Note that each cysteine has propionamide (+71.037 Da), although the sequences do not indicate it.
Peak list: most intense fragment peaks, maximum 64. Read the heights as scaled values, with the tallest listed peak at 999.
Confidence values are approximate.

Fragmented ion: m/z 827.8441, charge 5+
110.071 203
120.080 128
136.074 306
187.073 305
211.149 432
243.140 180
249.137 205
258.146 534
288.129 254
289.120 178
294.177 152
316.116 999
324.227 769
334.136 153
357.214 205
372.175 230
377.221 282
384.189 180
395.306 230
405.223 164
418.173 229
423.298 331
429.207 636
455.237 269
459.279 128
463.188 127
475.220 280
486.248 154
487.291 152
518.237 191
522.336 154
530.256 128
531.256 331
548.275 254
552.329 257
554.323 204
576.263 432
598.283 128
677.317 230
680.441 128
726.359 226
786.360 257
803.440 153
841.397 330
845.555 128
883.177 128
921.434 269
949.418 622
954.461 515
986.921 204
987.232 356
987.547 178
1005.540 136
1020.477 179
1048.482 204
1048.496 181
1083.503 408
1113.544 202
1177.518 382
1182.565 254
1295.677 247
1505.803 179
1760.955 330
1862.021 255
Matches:
1) VM[Oxidation]DRPGNYVEPTIITGLAHDAPIVHTETFVPILYVLK | 90%
Elemental formula: C191H300N46O54S; Calculated mass: 4134.1864 Da; Mass error: -0.5 ppm; Bonds covered: 10 of 36; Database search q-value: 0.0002; Protein: Alpha-aminoadipic semialdehyde dehydrogenase (aldh7a1, A0A8P4GDB5); Location: 404-440; Organism: Dicentrarchus labrax; Neutral mass: 4134.184 Da; Order not fixed by the main ion series: V1-R4, G6-N7, P11-I13, I14-P22, I23-V30, P31-L33, Y34-K37
What each peak is:
- 324.227: int(PIL)
- 949.418: b8
- 1177.518: b10
- 423.298: int(VPIL)
- 531.256: int(PGNYV)
- 1760.955: y32 2+
- 136.074: immonium Y
- 475.220: b8 2+
- 786.360: b7
- 1182.565: b22 2+
- 1048.482: b9
- 110.071: immonium H
- 518.237: b4
- 522.336: y4
- 487.291: int(PILY)
- 120.080: immonium F
- 845.555: y7
- 883.177: y24 3+

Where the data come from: The sample material stems from Dicentrarchus labrax. The study tests how high pressure processing (600 MPa, 25 °C, 5 min) affects the quality and shelf life of European sea bass fillets stored at 2 °C, compared with unprocessed control fillets. Label-free SWATH-MS proteomics was run on pooled myofibrillar and sarcoplasmic protein extracts from control and processed fillets after short-term and long-term storage. Conditions of this sample: run type: pooled QC. The enzyme used for digestion was trypsin. Instrument used: TripleTOF 5600.